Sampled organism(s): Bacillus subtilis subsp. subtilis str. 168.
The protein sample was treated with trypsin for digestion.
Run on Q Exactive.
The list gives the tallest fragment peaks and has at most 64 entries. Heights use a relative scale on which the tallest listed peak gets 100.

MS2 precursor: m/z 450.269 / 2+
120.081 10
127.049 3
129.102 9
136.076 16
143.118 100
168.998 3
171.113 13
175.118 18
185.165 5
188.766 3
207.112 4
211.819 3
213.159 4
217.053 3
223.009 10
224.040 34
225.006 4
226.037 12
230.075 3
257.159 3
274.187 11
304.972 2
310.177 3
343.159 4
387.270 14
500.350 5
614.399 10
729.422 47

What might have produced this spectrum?
  GIDNLLVR [very strong, 99%]

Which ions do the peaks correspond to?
{"y1": 175.118, "y2": 274.187, "y3": 387.270, "y4": 500.350, "y5": 614.399, "y6": 729.422, "b2": 171.113, "y2-NH3": 257.159, "a2": 143.118, "int. LV-CO": 185.165, "int. LV": 213.159, "int. DN": 230.075, "int. IDN": 343.159}

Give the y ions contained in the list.
y1, y2, y3, y4, y5 and y6.

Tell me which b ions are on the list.
b2.

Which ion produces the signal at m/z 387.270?
m/z 387.270 represents y3, namely the last 3 residues (LVR), charge 1+.